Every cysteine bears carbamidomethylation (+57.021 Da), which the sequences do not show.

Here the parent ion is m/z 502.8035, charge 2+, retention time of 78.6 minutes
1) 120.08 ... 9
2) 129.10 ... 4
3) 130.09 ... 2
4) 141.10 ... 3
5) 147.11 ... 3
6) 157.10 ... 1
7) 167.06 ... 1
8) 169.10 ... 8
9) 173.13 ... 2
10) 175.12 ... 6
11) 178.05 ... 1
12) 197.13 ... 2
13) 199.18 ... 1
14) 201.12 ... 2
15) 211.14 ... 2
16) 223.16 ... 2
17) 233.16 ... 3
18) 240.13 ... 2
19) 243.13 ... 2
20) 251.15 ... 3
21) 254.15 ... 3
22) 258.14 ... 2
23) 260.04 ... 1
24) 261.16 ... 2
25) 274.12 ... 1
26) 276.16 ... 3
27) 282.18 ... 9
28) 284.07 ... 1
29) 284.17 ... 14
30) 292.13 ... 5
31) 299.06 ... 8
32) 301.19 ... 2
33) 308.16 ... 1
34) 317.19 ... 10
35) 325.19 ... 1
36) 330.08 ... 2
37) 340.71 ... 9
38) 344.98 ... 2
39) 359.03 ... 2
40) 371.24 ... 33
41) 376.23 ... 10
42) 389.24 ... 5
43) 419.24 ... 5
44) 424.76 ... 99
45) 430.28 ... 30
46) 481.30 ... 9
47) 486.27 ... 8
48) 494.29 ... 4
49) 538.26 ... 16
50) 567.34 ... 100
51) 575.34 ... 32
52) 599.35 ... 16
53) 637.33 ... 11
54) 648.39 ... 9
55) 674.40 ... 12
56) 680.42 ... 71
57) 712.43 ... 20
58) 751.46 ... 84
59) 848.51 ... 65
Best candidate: (carb)-LPALHIAAR, probability 85%
Elemental formula: C45H77N15O11 | Calculated monoisotopic mass: 1003.5927 Da | Neutral mass: 1003.592 Da | Stretches of unproven order: none
Matched peaks: [(175.12, "y1"), (317.19, "y3"), (430.28, "y4"), (567.34, "y5"), (284.17, "y5++"), (680.42, "y6"), (340.71, "y6++"), (751.46, "y7"), (376.23, "y7++"), (848.51, "y8"), (424.76, "y8++"), (157.10, "b1"), (254.15, "b2"), (325.19, "b3"), (129.10, "a1"), (494.29, "parent-NH3++"), (141.10, "int(PA-CO)"), (169.10, "int(PA)"), (223.16, "int(LH-CO)"), (251.15, "int(LH)"), (282.18, "int(PAL)"), (419.24, "int(PALH)")]

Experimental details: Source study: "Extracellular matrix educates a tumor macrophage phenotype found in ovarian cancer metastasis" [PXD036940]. Taxon: Homo sapiens. Sample conditions: clinical group: ovarian cancer metastasis; extract: ECM enrichment, urea solubilization, trypsin digest. Cleavage enzyme: trypsin. Which instrument? Q Exactive.